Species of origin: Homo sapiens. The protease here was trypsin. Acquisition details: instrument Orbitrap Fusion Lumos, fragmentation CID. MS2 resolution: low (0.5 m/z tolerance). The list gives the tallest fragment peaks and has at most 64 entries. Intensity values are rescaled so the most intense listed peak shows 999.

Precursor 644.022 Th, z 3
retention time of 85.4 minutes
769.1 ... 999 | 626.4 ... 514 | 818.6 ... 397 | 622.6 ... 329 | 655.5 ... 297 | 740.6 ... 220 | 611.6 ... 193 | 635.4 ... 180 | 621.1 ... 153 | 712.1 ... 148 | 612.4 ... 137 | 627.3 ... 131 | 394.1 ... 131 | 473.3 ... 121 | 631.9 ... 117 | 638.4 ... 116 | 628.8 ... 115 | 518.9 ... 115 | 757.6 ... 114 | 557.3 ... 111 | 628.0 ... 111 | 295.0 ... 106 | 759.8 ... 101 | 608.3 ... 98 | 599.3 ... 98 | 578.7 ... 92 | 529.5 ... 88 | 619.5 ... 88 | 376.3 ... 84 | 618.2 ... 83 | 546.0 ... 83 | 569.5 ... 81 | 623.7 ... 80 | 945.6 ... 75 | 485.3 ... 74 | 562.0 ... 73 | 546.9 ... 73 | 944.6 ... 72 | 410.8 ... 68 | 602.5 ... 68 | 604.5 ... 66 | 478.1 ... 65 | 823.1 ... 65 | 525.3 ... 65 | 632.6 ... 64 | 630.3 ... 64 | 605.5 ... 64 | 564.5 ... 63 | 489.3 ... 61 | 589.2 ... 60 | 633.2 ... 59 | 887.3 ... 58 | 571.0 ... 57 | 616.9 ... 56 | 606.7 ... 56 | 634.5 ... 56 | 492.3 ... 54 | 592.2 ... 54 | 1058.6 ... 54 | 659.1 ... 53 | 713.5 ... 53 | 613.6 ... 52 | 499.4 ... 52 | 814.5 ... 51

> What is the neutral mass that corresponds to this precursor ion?
Applying (m/z − 1.00728) × 3 yields 1929.044 Da.

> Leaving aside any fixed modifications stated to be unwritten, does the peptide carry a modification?
Yes, it carries oxidation on M1, a TMT 6/10/11-plex tag on K12 and a TMT 6/10/11-plex tag on K13.

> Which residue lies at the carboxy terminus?
The residue is lysine (K).

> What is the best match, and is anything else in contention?
* M[+15.9949]FVGGLSWDTSK[+229.1629]K[+229.1629] (almost certain)

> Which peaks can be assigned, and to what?
* 769.1 = y10++
* 818.6 = y11++
* 655.5 = y7++
* 740.6 = y9++
* 621.1 = b6
* 712.1 = y8++
* 394.1 = b3
* 518.9 = y5++
* 295.0 = b2
* 599.3 = b11++
* 376.3 = y1
* 410.8 = y3++